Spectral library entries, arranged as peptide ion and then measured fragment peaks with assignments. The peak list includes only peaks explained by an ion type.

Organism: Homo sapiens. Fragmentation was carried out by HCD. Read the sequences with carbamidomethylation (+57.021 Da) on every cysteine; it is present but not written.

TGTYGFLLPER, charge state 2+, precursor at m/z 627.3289
102.055|5 [imm(E)],
120.081|24 [imm(F)],
131.082|8 [a2],
136.076|33 [imm(Y)],
159.076|23 [b2],
175.119|20 [y1],
221.092|2 [int(YG)],
232.129|3 [a3],
237.123|19 [int(TY-CO)],
242.113|16 [b3-H2O],
260.124|21 [b3],
265.118|3 [int(TY)],
304.130|9 [int(GTY-H2O)],
318.181|3 [int(GFL)],
322.139|4 [int(GTY)],
368.160|4 [int(YGF)],
379.161|2 [int(GTYG)],
384.188|13 [y3-NH3],
401.214|54 [y3],
405.178|4 [b4-H2O],
462.197|4 [b5-H2O],
497.273|3 [y4-NH3],
514.298|38 [y4],
539.289|5 [y9-H2O++],
609.268|7 [b6-H2O],
722.352|3 [b7-H2O],
774.451|33 [y6],
831.472|100 [y7],
835.439|3 [b8-H2O],
994.535|49 [y8],
1095.582|6 [y9],
1152.610|3 [y10]
Certainty: 99%

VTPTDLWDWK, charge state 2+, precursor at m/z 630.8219
129.103|8 [y1-H2O],
130.087|6 [y1-NH3],
147.114|13 [y1],
159.093|13 [imm(W)],
171.114|24 [int(TP-CO)],
173.130|64 [a2],
181.099|5 [int(TP-H2O)],
199.109|21 [int(TP)],
201.125|44 [b2],
229.120|2 [int(DL)],
296.126|7 [int(PTD-H2O)],
300.173|2 [int(LW)],
302.115|4 [int(WD)],
314.137|28 [int(PTD)],
316.168|9 [y2-NH3],
330.169|2 [int(TDL)],
333.195|92 [y2],
399.227|11 [b4],
415.200|7 [int(DLW)],
427.222|20 [int(PTDL)],
448.223|17 [y3],
521.756|4 [y8-H2O++],
522.260|4 [y8-H2O++ M+1],
530.230|6 [int(DLWD)],
530.763|100 [y8++],
581.289|4 [y9++],
613.304|8 [int(PTDLW)],
634.303|25 [y4],
728.331|55 [int(PTDLWD)],
747.388|20 [y5],
862.416|47 [y6],
945.452|5 [y7-H2O],
963.464|57 [y7],
1042.505|5 [y8-H2O],
1060.519|83 [y8],
1161.568|2 [y9]
Certainty: 99%

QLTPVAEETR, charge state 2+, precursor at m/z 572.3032
101.071|3 [a1],
102.055|4 [imm(E)],
158.092|1 [y1-NH3],
169.133|19 [int(PV-CO)],
171.113|1 [int(VA)],
175.119|7 [y1],
197.128|24 [int(PV)],
214.155|22 [a2],
215.139|2 [int(LT)],
224.139|17 [b2-H2O],
225.123|12 [b2-NH3],
242.150|21 [b2],
268.165|3 [int(PVA)],
276.167|14 [y2],
280.166|2 [int(TPV-H2O)],
298.176|1 [int(TPV)],
325.186|14 [b3-H2O],
326.170|15 [b3-NH3],
343.197|13 [b3],
401.208|17 [y7++],
405.209|6 [y3],
442.727|2 [y8-H2O++],
451.731|3 [y8++],
534.250|8 [y4],
563.299|11 [parent-H2O++],
593.333|1 [b6-NH3],
605.288|39 [y5],
704.357|16 [y6],
783.400|2 [y7-H2O],
784.384|2 [y7-NH3],
801.409|100 [y7],
884.445|1 [y8-H2O],
902.457|47 [y8],
1015.543|4 [y9]
Certainty: 99%

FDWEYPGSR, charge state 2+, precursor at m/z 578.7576
120.081|83 [imm(F)],
136.076|11 [imm(Y)],
155.082|2 [int(PG)],
159.092|100 [imm(W)],
175.119|9 [y1],
208.616|3 [y4++],
235.108|22 [a2],
242.113|2 [int(PGS)],
263.103|19 [b2],
274.118|7 [int(DW-CO)],
288.134|7 [int(WE-CO)],
302.114|9 [int(DW)],
316.129|19 [int(WE)],
319.173|6 [y3],
398.213|2 [y4-H2O],
399.198|17 [y4-NH3],
416.225|98 [y4],
431.159|9 [int(DWE)],
439.196|13 [y7-NH3++],
447.708|2 [y7++],
449.182|9 [b3],
479.193|2 [int(WEY)],
561.280|5 [y5-H2O],
562.267|6 [y5-NH3],
690.324|11 [y6-H2O],
708.331|65 [y6],
894.411|53 [y7],
1009.438|23 [y8]
Certainty: 99%